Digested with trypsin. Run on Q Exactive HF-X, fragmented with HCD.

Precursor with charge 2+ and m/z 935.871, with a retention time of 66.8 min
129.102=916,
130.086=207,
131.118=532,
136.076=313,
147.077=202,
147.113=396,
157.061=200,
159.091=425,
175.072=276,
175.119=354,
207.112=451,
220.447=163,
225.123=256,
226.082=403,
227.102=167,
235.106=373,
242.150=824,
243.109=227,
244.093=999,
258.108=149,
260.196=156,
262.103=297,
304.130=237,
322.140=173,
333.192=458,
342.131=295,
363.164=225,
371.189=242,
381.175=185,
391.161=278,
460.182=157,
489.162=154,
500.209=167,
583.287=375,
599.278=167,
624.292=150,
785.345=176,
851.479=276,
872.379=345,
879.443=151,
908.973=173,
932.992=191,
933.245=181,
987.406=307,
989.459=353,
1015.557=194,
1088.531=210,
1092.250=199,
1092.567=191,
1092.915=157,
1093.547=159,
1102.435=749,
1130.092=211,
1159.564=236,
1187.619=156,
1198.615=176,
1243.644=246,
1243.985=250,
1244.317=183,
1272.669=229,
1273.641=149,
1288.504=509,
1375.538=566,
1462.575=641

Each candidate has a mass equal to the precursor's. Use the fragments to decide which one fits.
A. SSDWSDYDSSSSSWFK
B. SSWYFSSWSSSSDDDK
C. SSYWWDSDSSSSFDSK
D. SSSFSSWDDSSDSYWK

Which one? D, SSSFSSWDDSSDSYWK. The b and y ions that match come to 2 for A, 2 for B, 2 for C and 12 for D.

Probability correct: 0.99
Peaks accounted for: 129.102: y1-H2O, 130.086: y1-NH3, 136.076: immonium Y, 147.077: a2, 147.113: y1, 157.061: b2-H2O, 159.091: immonium W, 175.072: b2, 207.112: internal SF-CO, 235.106: internal SF, 244.093: b3-H2O, 262.103: b3, 304.130: internal SSF-H2O, 322.140: internal SSF, 333.192: y2, 391.161: b4-H2O, 583.287: y4, 785.345: y6, 872.379: y7, 987.406: y8, 1102.435: y9, 1288.504: y10, 1375.538: y11, 1462.575: y12